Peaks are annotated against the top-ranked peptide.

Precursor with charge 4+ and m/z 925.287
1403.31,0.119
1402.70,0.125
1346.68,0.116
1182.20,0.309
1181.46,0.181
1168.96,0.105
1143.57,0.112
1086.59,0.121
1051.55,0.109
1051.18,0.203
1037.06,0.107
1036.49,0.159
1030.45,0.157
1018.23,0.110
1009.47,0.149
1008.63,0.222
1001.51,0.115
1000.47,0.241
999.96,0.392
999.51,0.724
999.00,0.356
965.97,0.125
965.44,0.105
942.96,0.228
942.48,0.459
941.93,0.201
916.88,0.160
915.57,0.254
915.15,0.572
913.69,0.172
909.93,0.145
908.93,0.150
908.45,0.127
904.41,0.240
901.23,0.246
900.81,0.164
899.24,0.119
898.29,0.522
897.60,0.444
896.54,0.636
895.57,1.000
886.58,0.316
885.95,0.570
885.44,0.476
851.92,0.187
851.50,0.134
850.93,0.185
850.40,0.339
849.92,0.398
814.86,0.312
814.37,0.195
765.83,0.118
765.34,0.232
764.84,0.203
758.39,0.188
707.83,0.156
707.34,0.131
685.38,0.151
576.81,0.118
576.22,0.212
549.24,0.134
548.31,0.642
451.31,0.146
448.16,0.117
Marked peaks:
y5: 895.57
b13++: 999.51
y2: 548.31
y5 13C: 896.54
b11++: 885.95
b12++: 942.48
b10++ or y20+++: 849.92
b9++: 814.86
y6: 1008.63
b8++: 764.84
b23+++: 1051.18
y12++: 851.92
y16++ or b4: 1036.49
y3: 685.38
y13++: 908.93
y6 13C: 1009.47
y1: 451.31
y2 13C: 549.24
b7++: 707.34
b20++: 1402.70
y18++: 1143.57
y14++: 965.44
b16++: 1168.96
Candidate sequences: {"[+304.2071]-GK[+304.2071]EIDFDDVAAINPELLQLLPLHPK[+304.2071]": "very strong, 99%"}
Mods: a TMTpro tag on the N-terminus, a TMTpro tag on K2 and a TMTpro tag on K25; Theoretical neutral mass: 3697.1276 Da; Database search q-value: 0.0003; Protein's organism: Homo sapiens; Precursor neutral mass: 3697.119 Da

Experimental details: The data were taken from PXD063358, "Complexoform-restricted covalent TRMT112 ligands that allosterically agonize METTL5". Source species: Homo sapiens. Ramos cells treated with competitors (50 µM, 3 h) then alkyne probes (10 µM, 1 h); lysate click-conjugated to biotin-azide, streptavidin-enriched, on-bead trypsin digest, TMT labelled, fractionated; C18 nanoLC, Orbitrap MS3-based TMT quantification. Recorded for this sample: strain: Ramos; material: cells; extract: streptavidin enrichment of probe-labelled proteins (protein-directed ABPP); method: TMT multiplex, MS3, Orbitrap; multiplexed conditions: DMSO or competitors FWG-1A, FWG-1B, FWG-2A, FWG-2B (50 µM, 3 h) followed by alkyne probes FWG-3A, FWG-3B, FWG-4A, FWG-4B (10 µM, 1 h); fraction: 09. Digested with trypsin. The technique used to fragment the peptides was CID. Fragment masses are of low resolution, good to about 0.5 m/z.